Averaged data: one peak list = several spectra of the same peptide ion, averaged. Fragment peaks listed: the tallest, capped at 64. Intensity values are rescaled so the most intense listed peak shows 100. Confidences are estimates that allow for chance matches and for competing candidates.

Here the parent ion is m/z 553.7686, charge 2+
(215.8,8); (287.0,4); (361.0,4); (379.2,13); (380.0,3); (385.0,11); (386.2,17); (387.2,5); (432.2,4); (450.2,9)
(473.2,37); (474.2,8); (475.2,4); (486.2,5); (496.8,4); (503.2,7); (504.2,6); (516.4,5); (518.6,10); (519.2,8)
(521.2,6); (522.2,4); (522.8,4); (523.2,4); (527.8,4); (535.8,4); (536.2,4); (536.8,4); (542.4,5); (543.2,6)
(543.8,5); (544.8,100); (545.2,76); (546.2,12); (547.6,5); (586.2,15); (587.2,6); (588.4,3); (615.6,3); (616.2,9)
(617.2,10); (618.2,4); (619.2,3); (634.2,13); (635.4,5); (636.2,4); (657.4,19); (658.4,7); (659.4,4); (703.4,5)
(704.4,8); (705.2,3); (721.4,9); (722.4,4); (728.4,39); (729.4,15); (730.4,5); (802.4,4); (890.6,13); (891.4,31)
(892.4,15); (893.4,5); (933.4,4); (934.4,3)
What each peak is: y3 +VMH at 386.2; y4 +S at 473.2; y5 +L at 586.2; y6 +A at 657.4; y7 +A at 728.4; y8 +Y at 891.4; b3 +NTY at 379.2; b4 +A at 450.2; b5 +A at 521.2; b6 +L at 634.2; b7 +S at 721.4; b4-H2O at 432.2; b5-H2O at 503.2; b6-NH3 at 617.2; b7-H2O at 703.4; b7-NH3 at 704.4; b8-H2O at 802.4; b9-H2O at 933.4; p-H2O++ at 544.8; y3 isotope at 387.2; y4 isotope at 474.2; y5 isotope at 587.2; b6-NH3 isotope at 618.2; y6 isotope at 658.4; b7 isotope at 722.4; y7 isotope at 729.4; y8 isotope at 892.4
Possible sequences:
* NTYAALSVMH	very strong, 99%
Modifications: none; Elemental formula: C48H75N13O15S; Explained intensity: 60%; Bonds covered: 6 of 9; Order not shown by the fragments: N1-T2, V8-H10

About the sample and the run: Material from Danio rerio was analysed. The spectra were recorded with CID fragmentation. Expect fragment mass errors of up to 0.5 m/z.